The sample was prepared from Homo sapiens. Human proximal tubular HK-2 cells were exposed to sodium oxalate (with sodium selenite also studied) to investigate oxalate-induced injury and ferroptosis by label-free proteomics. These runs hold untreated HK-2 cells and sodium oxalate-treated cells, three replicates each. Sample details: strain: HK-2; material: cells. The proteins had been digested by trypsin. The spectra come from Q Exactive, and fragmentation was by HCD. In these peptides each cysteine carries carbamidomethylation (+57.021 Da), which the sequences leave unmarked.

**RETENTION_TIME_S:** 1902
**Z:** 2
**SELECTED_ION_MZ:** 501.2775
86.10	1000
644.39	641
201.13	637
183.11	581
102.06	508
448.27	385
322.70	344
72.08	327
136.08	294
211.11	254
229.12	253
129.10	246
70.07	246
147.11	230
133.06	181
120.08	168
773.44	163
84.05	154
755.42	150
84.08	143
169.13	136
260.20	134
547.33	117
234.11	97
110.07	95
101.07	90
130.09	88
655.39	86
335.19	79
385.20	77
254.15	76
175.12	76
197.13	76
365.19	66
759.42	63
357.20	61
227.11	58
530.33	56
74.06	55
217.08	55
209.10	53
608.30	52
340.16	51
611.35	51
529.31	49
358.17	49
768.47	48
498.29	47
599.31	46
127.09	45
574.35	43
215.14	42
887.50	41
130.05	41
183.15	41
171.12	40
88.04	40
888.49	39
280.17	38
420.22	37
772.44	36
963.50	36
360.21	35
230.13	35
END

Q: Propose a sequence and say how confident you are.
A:
- EVEPVGMLK	99%

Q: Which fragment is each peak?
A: 147.11: y1 | 260.20: y2 | 448.27: y4 | 547.33: y5 | 644.39: y6 | 322.70: y6++ | 773.44: y7 | 229.12: b2 | 358.17: b3 | 129.10: y1-H2O | 130.09: y1-NH3 | 755.42: y7-H2O | 211.11: b2-H2O | 340.16: b3-H2O | 102.06: a1 | 201.13: a2 | 209.10: EP-H2O internal | 227.11: EP internal | 254.15: PVG internal | 385.20: PVGM internal | 70.07: immonium P | 72.08: immonium V | 84.05: immonium E-H2O | 84.08: immonium K-NH3 | 86.10: immonium L/I | 230.13: b2 isotope

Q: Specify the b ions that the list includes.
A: b2 and b3.

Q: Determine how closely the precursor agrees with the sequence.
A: Error +14.1 ppm vs. calculated m/z 501.2704.